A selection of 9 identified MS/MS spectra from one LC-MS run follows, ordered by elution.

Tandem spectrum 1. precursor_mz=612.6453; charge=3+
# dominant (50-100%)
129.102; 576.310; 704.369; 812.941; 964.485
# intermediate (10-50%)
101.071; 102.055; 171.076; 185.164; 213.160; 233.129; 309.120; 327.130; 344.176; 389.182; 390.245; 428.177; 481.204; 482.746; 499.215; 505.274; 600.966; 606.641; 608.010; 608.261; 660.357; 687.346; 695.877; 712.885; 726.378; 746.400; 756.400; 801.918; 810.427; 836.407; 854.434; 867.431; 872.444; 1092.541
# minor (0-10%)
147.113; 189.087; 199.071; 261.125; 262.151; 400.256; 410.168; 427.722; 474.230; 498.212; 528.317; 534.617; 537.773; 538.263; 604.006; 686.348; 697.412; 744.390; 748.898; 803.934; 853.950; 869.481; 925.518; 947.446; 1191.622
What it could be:
1. ESQTAKVQPYQADSRK	very strong
Ion assignments: 147.113 y1+ | 390.245 y3+ | 505.274 y4+ | 576.310 y5+ | 704.369 y6+ | 867.431 y7+ | 964.485 y8+ | 482.746 y8++ | 1092.541 y9+ | 1191.622 y10+ | 660.357 y11++ | 695.877 y12++ | 746.400 y13++ | 810.427 y14++ | 853.950 y15++ | 744.390 b7+ | 872.444 b8+ | 129.102 y1-H2O+ | 687.346 y6-NH3+ | 344.176 y6-NH3++ | 474.230 y8-NH3++ | 537.773 y9-H2O++ | 538.263 y9-NH3++ | 801.918 y14-NH3++ | 199.071 b2-H2O+ | 327.130 b3-H2O+ | 428.177 b4-H2O+ | 499.215 b5-H2O+ | 726.378 b7-H2O+ | 854.434 b8-H2O+ | 427.722 b8-H2O++ | 836.407 b15-H2O++ | 102.055 a1+ | 189.087 a2+ | 606.641 p-H2O+++ | 233.129 PY-CO internal | 261.125 PY internal | 389.182 QPY internal | 400.256 TAKV internal | 101.071 imm(Q)

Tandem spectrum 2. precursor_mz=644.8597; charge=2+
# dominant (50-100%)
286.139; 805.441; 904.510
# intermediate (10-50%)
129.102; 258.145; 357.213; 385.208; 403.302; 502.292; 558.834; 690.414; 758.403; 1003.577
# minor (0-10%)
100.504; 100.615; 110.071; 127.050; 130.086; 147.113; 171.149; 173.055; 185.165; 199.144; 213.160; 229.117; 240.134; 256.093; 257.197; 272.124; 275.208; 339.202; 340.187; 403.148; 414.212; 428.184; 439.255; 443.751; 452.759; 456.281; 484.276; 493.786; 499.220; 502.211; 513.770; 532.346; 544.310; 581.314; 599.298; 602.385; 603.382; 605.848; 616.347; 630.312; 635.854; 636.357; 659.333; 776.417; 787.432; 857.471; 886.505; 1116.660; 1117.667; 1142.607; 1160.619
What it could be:
1. GDLVVDSAEKKK	very strong
Ion assignments: 147.113 y1+ | 275.208 y2+ | 403.302 y3+ | 532.346 y4+ | 603.382 y5+ | 690.414 y6+ | 805.441 y7+ | 904.510 y8+ | 452.759 y8++ | 1003.577 y9+ | 502.292 y9++ | 1116.660 y10+ | 558.834 y10++ | 616.347 y11++ | 173.055 b2+ | 286.139 b3+ | 385.208 b4+ | 484.276 b5+ | 599.298 b6+ | 1142.607 b11+ | 129.102 y1-H2O+ | 130.086 y1-NH3+ | 257.197 y2-H2O+ | 787.432 y7-H2O+ | 886.505 y8-H2O+ | 443.751 y8-H2O++ | 258.145 a3+ | 357.213 a4+ | 456.281 a5+ | 635.854 p-H2O++ | 171.149 VV-CO internal | 185.165 LV-CO internal | 199.144 VV internal | 213.160 LV internal | 229.117 DL internal | 403.148 DSAE internal | 636.357 p-H2O++ iso1 | 1117.667 y10+ iso1

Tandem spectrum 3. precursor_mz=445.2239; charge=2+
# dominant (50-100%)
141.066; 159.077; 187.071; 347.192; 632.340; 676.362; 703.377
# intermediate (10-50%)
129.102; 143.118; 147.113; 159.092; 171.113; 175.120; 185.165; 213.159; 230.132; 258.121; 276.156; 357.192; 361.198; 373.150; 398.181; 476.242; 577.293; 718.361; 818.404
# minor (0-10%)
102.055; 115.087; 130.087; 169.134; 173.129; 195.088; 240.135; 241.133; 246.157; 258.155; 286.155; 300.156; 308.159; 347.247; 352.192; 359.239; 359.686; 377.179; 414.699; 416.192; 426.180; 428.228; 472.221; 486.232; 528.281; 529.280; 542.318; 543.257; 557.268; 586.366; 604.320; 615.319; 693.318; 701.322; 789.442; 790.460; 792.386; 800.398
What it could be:
1. ADAWVAEK	very strong
Ion assignments: 147.113 y1+ | 276.156 y2+ | 347.192 y3+ | 632.340 y5+ | 703.377 y6+ | 352.192 y6++ | 818.404 y7+ | 187.071 b2+ | 543.257 b5+ | 129.102 y1-H2O+ | 130.087 y1-NH3+ | 615.319 y5-NH3+ | 308.159 y5-NH3++ | 800.398 y7-H2O+ | 426.180 b4-H2O+ | 159.077 a2+ | 143.118 VA-CO internal | 171.113 VA internal | 286.155 WV internal | 300.156 VAE internal | 357.192 AWV internal | 373.150 DAW internal | 428.228 AWVA internal | 472.221 DAWV internal | 486.232 WVAE internal | 102.055 imm(E) | 159.092 imm(W)

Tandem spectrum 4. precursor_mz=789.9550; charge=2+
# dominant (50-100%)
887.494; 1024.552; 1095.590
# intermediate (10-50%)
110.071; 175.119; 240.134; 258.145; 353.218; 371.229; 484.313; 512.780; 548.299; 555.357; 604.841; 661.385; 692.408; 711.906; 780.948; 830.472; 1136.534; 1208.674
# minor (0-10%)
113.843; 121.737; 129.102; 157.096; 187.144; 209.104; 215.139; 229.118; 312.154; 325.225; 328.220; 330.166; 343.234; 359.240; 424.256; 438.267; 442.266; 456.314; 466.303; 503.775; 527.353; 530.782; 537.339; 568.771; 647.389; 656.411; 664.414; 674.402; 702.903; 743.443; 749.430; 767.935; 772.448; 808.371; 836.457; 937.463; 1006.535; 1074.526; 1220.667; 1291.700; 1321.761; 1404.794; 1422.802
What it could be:
1. GVTIIAHGSSTPVAIR	very strong
Ion assignments: 175.119 y1+ | 359.240 y3+ | 656.411 y6+ | 743.443 y7+ | 830.472 y8+ | 887.494 y9+ | 1095.590 y11+ | 548.299 y11++ | 1208.674 y12+ | 604.841 y12++ | 1321.761 y13+ | 661.385 y13++ | 1422.802 y14+ | 711.906 y14++ | 157.096 b2+ | 258.145 b3+ | 371.229 b4+ | 484.313 b5+ | 692.408 b7+ | 749.430 b8+ | 836.457 b9+ | 512.780 b11++ | 1220.667 b13+ | 1291.700 b14+ | 1404.794 b15+ | 702.903 b15++ | 240.134 b3-H2O+ | 353.218 b4-H2O+ | 466.303 b5-H2O+ | 537.339 b6-H2O+ | 674.402 b7-H2O+ | 1006.535 b11-H2O+ | 503.775 b11-H2O++ | 129.102 a2+ | 343.234 a4+ | 664.414 a7+ | 780.948 p-H2O++ | 187.144 TI-CO internal | 209.104 AH internal | 215.139 TI internal | 328.220 TII internal | 110.071 imm(H)

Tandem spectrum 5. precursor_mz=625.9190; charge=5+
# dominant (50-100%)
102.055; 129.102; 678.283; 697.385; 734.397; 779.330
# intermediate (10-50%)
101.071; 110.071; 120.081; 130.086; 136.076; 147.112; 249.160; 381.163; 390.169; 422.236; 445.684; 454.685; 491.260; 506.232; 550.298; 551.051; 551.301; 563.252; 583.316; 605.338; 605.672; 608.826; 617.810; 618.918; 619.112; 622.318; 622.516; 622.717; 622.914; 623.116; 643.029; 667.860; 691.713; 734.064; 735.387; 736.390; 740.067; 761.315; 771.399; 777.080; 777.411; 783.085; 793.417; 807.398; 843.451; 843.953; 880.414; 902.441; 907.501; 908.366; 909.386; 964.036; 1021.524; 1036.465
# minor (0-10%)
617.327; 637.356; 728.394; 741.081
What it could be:
1. SRFDGDTEQYLKTLHGQKLTQEQFQK	very strong
Ion assignments: 147.112 y1+ | 422.236 y3+ | 550.298 y4+ | 807.398 y6+ | 1021.524 y8+ | 667.860 y11++ | 736.390 y12++ | 491.260 y12+++ | 843.451 y14++ | 907.501 y15++ | 605.338 y15+++ | 964.036 y16++ | 643.029 y16+++ | 697.385 y17+++ | 740.067 y18+++ | 783.085 y19+++ | 506.232 b4+ | 563.252 b5+ | 678.283 b6+ | 779.330 b7+ | 390.169 b7++ | 908.366 b8+ | 454.685 b8++ | 129.102 y1-H2O+ | 130.086 y1-NH3+ | 761.315 b7-H2O+ | 381.163 b7-H2O++ | 445.684 b8-H2O++ | 622.318 p-H2O^5 | 622.516 p-NH3^5 | 101.071 imm(Q) | 102.055 imm(E) | 110.071 imm(H) | 120.081 imm(F) | 136.076 imm(Y) | 605.672 y15+++ iso1 | 622.717 p-NH3^5 iso1 | 622.914 p-NH3^5 iso2 | 623.116 p-NH3^5 iso3 | 843.953 y14++ iso1

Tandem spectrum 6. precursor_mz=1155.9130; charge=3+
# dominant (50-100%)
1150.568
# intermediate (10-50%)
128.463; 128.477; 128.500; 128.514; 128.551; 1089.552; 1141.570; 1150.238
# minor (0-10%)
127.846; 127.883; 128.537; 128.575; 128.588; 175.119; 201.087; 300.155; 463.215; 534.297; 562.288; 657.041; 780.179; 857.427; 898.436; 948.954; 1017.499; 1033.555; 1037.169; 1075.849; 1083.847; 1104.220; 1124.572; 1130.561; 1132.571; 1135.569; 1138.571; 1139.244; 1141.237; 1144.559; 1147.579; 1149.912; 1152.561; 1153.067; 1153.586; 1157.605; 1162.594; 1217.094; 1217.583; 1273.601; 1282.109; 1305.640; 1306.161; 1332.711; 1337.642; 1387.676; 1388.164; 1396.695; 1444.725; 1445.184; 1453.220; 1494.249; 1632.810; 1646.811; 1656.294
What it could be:
1. AEVYVLTKEEGGRHTPFFNNYRPQFYFR	strong
Ion assignments: 175.119 y1+ | 857.427 y6+ | 898.436 y13++ | 948.954 y14++ | 1017.499 y15++ | 1152.561 y18++ | 1217.094 y19++ | 201.087 b2+ | 300.155 b3+ | 463.215 b4+ | 562.288 b5+ | 1033.555 b9+ | 1162.594 b10+ | 1273.601 y9-NH3+ | 1149.912 p-H2O+++ | 1150.238 p-NH3+++ | 1150.568 p-NH3+++ iso1 | 1153.067 y18++ iso1

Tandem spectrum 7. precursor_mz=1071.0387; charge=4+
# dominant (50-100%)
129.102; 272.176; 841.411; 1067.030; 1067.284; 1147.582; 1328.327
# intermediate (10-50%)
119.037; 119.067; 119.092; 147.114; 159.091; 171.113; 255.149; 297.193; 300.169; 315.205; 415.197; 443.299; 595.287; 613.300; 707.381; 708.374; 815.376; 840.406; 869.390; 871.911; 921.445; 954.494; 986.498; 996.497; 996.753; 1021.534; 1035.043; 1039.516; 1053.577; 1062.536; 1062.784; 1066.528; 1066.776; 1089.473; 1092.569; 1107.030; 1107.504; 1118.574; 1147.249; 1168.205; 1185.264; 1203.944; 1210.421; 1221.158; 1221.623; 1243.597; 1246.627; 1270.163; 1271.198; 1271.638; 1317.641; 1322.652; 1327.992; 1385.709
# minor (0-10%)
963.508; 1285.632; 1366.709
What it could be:
1. WLDEQGISYEDRHIVEQNPTAEELRSWIEGSGLPAKK	strong
Ion assignments: 147.114 y1+ | 443.299 y4+ | 1035.043 y19++ | 1270.163 y23++ | 1147.249 y30+++ | 1203.944 y32+++ | 1246.627 y33+++ | 1327.992 y35+++ | 300.169 b2+ | 415.197 b3+ | 815.376 b13++ | 871.911 b14++ | 921.445 b15++ | 1107.030 b18++ | 129.102 y1-H2O+ | 1147.582 y21-NH3++ | 272.176 a2+ | 1066.528 p-H2O++++ | 1066.776 p-NH3++++ | 297.193 PAK internal | 159.091 imm(W) | 1067.030 p-NH3++++ iso1 | 1067.284 p-NH3++++ iso2 | 1328.327 y35+++ iso1

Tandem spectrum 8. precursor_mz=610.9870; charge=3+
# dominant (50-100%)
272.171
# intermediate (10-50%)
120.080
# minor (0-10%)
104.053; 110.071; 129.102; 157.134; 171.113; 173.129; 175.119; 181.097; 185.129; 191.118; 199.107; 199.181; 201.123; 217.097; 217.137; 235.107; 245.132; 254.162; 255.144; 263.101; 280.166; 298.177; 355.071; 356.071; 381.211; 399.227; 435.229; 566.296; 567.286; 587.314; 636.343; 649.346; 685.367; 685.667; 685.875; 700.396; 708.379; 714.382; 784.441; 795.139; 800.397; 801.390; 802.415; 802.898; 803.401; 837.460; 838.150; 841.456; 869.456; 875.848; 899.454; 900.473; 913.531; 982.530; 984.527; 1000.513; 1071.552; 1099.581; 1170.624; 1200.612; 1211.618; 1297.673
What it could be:
1. FDPTVTVSFHLTVDPR	very strong
Ion assignments: 175.119 y1+ | 272.171 y2+ | 587.314 y5+ | 700.396 y6+ | 837.460 y7+ | 984.527 y8+ | 1071.552 y9+ | 1170.624 y10+ | 636.343 y11++ | 685.875 y12++ | 263.101 b2+ | 254.162 y2-H2O+ | 255.144 y2-NH3+ | 235.107 a2+ | 171.113 PT-CO internal | 173.129 TV-CO internal | 181.097 PT-H2O internal | 199.107 PT internal | 201.123 TV internal | 280.166 PTV-H2O internal | 298.177 PTV internal | 110.071 imm(H) | 120.080 imm(F)

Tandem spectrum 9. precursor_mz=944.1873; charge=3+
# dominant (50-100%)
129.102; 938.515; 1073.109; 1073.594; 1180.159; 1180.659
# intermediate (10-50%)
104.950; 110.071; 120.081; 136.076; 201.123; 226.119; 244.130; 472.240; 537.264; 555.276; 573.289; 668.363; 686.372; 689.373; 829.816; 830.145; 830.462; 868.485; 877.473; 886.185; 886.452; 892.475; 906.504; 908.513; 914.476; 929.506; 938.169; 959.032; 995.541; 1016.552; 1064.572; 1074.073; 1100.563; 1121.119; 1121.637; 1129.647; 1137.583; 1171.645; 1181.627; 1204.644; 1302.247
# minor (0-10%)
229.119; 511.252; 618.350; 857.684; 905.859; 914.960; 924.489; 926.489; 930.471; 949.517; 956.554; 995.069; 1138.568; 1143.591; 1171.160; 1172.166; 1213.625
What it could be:
1. DLDKTILDTNLEAAYEIARQLRLR	strong
Ion assignments: 908.513 y15++ | 959.032 y16++ | 1016.552 y17++ | 1180.159 y20++ | 229.119 b2+ | 472.240 b4+ | 573.289 b5+ | 686.372 b6+ | 914.476 b8+ | 1137.583 b20++ | 1064.572 y18-NH3++ | 1121.119 y19-NH3++ | 1171.160 y20-H2O++ | 1171.645 y20-NH3++ | 555.276 b5-H2O+ | 668.363 b6-H2O+ | 201.123 a2+ | 938.515 p-NH3+++ | 244.130 DK internal | 136.076 imm(Y) | 1180.659 y20++ iso1

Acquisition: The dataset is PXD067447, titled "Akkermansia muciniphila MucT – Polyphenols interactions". Organism: Akkermansia muciniphila ATCC BAA-835. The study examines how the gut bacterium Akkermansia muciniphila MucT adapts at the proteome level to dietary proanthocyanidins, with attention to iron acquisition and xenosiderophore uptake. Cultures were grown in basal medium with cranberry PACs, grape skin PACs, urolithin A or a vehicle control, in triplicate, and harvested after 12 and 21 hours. Sample conditions: strain: MucT (ATCC BAA-835); material: cells; medium: basal medium; treatment: vehicle control; time: 21 h. Cleavage enzyme: trypsin. These are HCD spectra acquired on Orbitrap Exploris 480.